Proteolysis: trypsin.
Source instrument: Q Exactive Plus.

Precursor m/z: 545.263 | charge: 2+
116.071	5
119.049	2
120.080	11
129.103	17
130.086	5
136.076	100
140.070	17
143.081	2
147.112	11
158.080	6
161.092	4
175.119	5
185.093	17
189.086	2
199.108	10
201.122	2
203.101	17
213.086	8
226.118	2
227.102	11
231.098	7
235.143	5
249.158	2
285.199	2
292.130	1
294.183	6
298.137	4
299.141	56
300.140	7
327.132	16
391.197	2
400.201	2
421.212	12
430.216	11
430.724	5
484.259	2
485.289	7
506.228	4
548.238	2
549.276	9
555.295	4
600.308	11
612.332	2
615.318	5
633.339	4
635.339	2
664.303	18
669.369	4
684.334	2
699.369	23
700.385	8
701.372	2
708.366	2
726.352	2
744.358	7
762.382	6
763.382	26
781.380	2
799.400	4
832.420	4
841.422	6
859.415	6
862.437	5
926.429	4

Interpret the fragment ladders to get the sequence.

Precursor m/z 545.263 at 2+ works out to 1088.511 Da neutral mass.

In the y series, reading runs from the C-terminus and begins at water plus a proton (19.018):
y1 175.119: +156.101 = R
y ion 549.276: +374.157 = an unread stretch
y ion 664.303: +115.027 = D
y ion 763.382: +99.079 = V
y ion 926.429: +163.047 = Y
The last y ion falls 163.09 short of MH+, which corresponds to Y

From these steps alone: YYVD(374.157 Da)R.

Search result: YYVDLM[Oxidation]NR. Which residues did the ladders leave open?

LM[Oxidation]N accounts for the 374.157 gap (calc. 374.162).
Peptide mass: 1088.496 Da (calculated).

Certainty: 90%
Fragment matches: {"imm. Y": 136.076, "a2": 299.141, "y6": 763.382, "y6-CH4SO": 699.369, "y5": 664.303, "b2": 327.132, "y5-CH4SO": 600.308, "y4": 549.276, "y7-CH4SO": 862.437, "y1": 175.119, "y7": 926.429}